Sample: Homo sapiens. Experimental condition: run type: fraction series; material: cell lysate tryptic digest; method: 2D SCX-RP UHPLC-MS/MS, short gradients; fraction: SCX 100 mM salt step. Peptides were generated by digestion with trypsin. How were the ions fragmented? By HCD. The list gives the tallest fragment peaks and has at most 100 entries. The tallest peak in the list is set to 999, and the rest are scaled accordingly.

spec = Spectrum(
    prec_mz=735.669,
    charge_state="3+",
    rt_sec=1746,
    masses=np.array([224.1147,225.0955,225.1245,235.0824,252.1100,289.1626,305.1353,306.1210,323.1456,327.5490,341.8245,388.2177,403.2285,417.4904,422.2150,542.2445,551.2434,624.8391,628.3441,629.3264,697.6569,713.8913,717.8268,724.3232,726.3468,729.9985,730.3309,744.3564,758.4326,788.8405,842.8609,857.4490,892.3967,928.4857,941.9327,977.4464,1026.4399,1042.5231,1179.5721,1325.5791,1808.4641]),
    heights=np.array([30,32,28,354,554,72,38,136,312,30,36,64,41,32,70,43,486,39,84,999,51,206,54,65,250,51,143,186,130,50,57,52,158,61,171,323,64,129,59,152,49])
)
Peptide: NHAVVC[Carbamidomethyl]QGC[Carbamidomethyl]HNAIDPEVQ[Deamidated]R (0.99)
Modified residues: carbamidomethylation on C6, carbamidomethylation on C9 and deamidation on Q18
Chemical formula: C89H141N31O31S2
Matched intensity: 71%
Precursor neutral mass: 2203.985 Da
Residues whose order the peaks leave open: C6-C9, P15-E16, V17-R19
Fragment ions:
ion	m/z
a2	224.11
b2-NH3	235.08
b2	252.11
b3-H2O	305.14
b3-NH3	306.12
b3	323.15
y3	403.23
b4	422.22
y5	629.33
y18(3+)	697.66
y6-H2O	726.35
parent-NH3(3+)	730.00
y6	744.36
b14(2+)	788.84
y14(2+)	842.86
y7	857.45
y15(2+)	892.40
y8	928.49
y16(2+)	941.93
y17(2+)	977.45
b9	1026.44
y9	1042.52
y10	1179.57